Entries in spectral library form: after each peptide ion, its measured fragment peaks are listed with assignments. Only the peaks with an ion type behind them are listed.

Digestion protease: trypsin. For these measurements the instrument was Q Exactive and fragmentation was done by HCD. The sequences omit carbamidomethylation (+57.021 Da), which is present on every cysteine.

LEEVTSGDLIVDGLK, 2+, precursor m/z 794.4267
129.102 4 y1-H2O
130.086 3 y1-NH3
147.113 9 y1
183.112 9 internal VT-H2O
199.179 3 internal LI-CO
201.123 12 internal VT
215.139 56 a2
227.175 3 internal LI
229.118 4 internal EV
243.133 100 b2
259.092 10 internal EE
317.218 14 y3
340.149 3 internal EEV-H2O
344.183 2 a3
358.162 2 internal EEV
361.135 2 internal TSGD
372.175 33 b3
432.243 12 y4
443.248 3 a4
471.242 4 b4
531.314 16 y5
644.397 7 y6
757.483 7 y7
872.507 4 y8
929.530 14 y9
1016.558 20 y10
1117.606 32 y11
1216.666 8 y12
Match probability: 0.99

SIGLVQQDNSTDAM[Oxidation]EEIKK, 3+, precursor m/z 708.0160
129.102 13 y1-H2O
130.086 4 y1-NH3
143.118 10 internal IG-CO
147.113 5 y1
171.112 11 internal IG
173.128 100 a2
201.123 24 b2
228.134 14 internal VQ
257.124 4 internal QQ
258.145 30 b3
270.181 6 internal GLV
275.207 9 y2
343.233 8 a4
353.216 3 b4-H2O
371.228 7 b4
388.291 4 y3
517.333 4 y4
641.303 3 y11^2+
646.371 3 y5
753.837 3 y13-H2O^2+
754.333 8 y13-NH3^2+
762.845 3 y13^2+
817.865 5 y14-H2O^2+
818.364 10 y14-NH3^2+
826.872 3 y14^2+
844.410 3 y15-CH4SO^2+
864.446 5 y7
876.406 4 y15^2+
929.456 2 y17-CH4SO^2+
961.455 4 y17^2+
979.473 6 y8
1080.515 6 y9
1103.552 4 y10-CH4SO
1167.548 4 y10
1281.583 5 y11
1396.610 6 y12
1507.657 3 y13-NH3
1524.659 3 y13
Match probability: 0.99

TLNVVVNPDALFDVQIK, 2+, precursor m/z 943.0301
186.123 33 internal NV-CO
187.144 32 a2
199.144 6 internal VV
214.118 39 internal NV
215.139 37 b2
228.134 16 internal LN
260.196 9 y2
284.123 8 internal PDA
311.170 5 b3-H2O
313.186 28 internal NVV
327.201 10 internal LNV
329.181 100 b3
370.245 8 y3-H2O
371.227 8 y3-NH3
388.254 12 y3
397.207 10 internal PDAL
398.163 5 internal NPDA
400.254 32 a4
410.240 13 b4-H2O
411.224 6 b4-NH3
428.249 72 b4
487.323 28 y4
499.323 10 a5
509.308 16 b5-H2O
510.294 13 b5-NH3
527.318 29 b5
544.276 6 internal PDALF
602.349 18 y5
608.381 5 b6-H2O
609.363 5 b6-NH3
626.386 8 b6
659.302 19 internal PDALFD
749.417 21 y6
862.500 11 y7
933.540 18 y8
1048.562 6 y9
1145.617 65 y10
1242.636 6 y11-NH3
1259.662 34 y11
1358.728 33 y12
1457.795 16 y13
Match probability: 0.99

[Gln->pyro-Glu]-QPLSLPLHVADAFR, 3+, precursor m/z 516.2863
110.071 100 imm. H
120.081 24 imm. F
175.118 24 y1
181.097 9 a2
348.203 7 internal PLH
391.198 7 b4-H2O
393.223 32 y3
408.212 29 y7^2+
508.255 12 y4
513.282 11 y9^2+
579.287 38 y5
678.354 44 y6
815.410 16 y7
928.493 6 y8
Match probability: 0.99

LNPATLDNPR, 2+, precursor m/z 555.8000
175.119 62 y1
200.139 18 a2
211.107 24 b2-NH3
228.134 41 b2
255.145 10 y2-NH3
270.145 14 internal PAT
272.171 14 y2
283.139 10 internal NPA
386.214 41 y3
433.229 31 y8-H2O^2+
442.235 47 y8^2+
498.253 8 internal PATLD
501.240 30 y4
614.326 32 y5
715.373 95 y6
786.409 48 y7
883.462 100 y8
Match probability: 0.99

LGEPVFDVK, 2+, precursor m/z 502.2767
120.081 18 imm. F
129.102 43 y1-H2O
130.086 21 y1-NH3
143.118 29 a2
147.113 45 y1
171.112 100 b2
228.170 6 y2-H2O
246.180 73 y2
272.160 8 a3
300.154 17 b3
344.196 9 internal PVF
352.702 12 y6^2+
361.207 27 y3
362.168 17 internal VFD
459.223 97 internal PVFD
490.263 5 y4-H2O
508.275 60 y4
558.291 16 internal PVFDV
607.346 19 y5
686.384 4 y6-H2O
704.396 96 y6
815.431 5 y7-H2O
833.435 5 y7
890.460 34 y8
Match probability: 0.99